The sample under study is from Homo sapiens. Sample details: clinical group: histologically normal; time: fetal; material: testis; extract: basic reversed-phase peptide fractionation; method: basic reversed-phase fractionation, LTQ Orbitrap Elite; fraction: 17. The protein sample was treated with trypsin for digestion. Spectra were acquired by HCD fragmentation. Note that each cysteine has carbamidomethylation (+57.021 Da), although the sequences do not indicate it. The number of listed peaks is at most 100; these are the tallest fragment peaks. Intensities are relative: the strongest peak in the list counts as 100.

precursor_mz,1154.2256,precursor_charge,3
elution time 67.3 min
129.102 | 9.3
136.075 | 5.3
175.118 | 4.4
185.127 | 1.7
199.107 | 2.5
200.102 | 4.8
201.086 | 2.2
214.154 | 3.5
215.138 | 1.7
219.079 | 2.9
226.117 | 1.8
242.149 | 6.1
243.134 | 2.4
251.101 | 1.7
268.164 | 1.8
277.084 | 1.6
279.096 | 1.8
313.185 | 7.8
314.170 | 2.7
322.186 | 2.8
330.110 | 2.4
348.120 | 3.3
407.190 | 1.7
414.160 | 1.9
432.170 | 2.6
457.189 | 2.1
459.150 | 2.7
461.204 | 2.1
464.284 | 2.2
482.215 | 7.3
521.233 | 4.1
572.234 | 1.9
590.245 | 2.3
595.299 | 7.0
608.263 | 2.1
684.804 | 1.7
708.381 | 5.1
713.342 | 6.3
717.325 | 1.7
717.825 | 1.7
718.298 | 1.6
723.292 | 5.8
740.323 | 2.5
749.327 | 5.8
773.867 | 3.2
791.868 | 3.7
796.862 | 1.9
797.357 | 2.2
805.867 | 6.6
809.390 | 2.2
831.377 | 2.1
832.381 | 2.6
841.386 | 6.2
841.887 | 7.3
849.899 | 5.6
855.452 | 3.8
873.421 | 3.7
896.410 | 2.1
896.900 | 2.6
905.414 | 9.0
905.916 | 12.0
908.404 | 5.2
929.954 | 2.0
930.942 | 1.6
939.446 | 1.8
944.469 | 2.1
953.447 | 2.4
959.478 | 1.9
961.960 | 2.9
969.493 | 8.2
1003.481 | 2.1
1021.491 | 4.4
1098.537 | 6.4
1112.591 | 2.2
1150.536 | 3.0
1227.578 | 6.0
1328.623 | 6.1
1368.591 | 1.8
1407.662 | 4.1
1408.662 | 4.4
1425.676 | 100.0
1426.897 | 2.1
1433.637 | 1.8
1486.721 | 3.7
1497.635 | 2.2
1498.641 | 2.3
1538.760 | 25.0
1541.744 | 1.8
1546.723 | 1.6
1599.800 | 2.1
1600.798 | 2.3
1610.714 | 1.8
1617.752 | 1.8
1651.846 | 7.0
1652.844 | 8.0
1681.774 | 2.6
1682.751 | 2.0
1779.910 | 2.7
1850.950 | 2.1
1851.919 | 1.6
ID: YDKNSDGKIEM[+15.9949]AELAQILPTEENFLLCFR
Estimated probability: 0.99
Elemental formula: C152H238N38O50S2
Theoretical neutral mass: 3459.6690 Da
Precursor error: -4.1 ppm
Matched intensity: 83%
Observed mass: 3459.655 Da
Peak labels: Imm-Y = 136.075, y1 = 175.118, internal LA = 185.127, internal PT = 199.107, internal AQ = 200.102, internal AE = 201.086, internal QI-CO = 214.154, internal IE-CO = 215.138, internal M[+15.9949]A = 219.079, internal QI = 242.149, internal IE = 243.134, a2 = 251.101, internal EM[+15.9949] = 277.084, b2 = 279.096, internal LAQ = 313.185, internal AEL = 314.170, y2 = 322.186, internal EM[+15.9949]A-H2O = 330.110, internal EM[+15.9949]A = 348.120, b3 = 407.190, internal PTEE = 457.189, internal IEM[+15.9949]A = 461.204, y3 = 482.215, b4 = 521.233, y4 = 595.299, b5 = 608.263, b12^2 = 684.804, y5 = 708.381, y11^2 = 713.342, internal PTEENF = 718.298, b6 = 723.292, b13-H2O^2 = 740.323, b13^2 = 749.327, b14-H2O^2 = 796.862, b14-NH3^2 = 797.357, b14^2 = 805.867, b15-H2O^2 = 832.381, b15^2 = 841.386, b15^2 isotope = 841.887, y6 = 855.452, b16-H2O^2 = 896.410, b16-NH3^2 = 896.900, b16^2 = 905.414, b16^2 isotope = 905.916, b8 = 908.404, b17-NH3^2 = 953.447, b17^2 = 961.960, y7 = 969.493, b9-H2O = 1003.481, b9 = 1021.491, y8 = 1098.537, b10 = 1150.536, y9 = 1227.578, y10 = 1328.623, b12 = 1368.591, y11-H2O = 1407.662, y11-NH3 = 1408.662, y11 = 1425.676, b13 = 1497.635, b13 isotope = 1498.641, y12 = 1538.760, b14-CH4SO = 1546.723, b14 = 1610.714, y13 = 1651.846, y13 isotope = 1652.844, b15 = 1681.774, y14 = 1779.910, y15 = 1850.950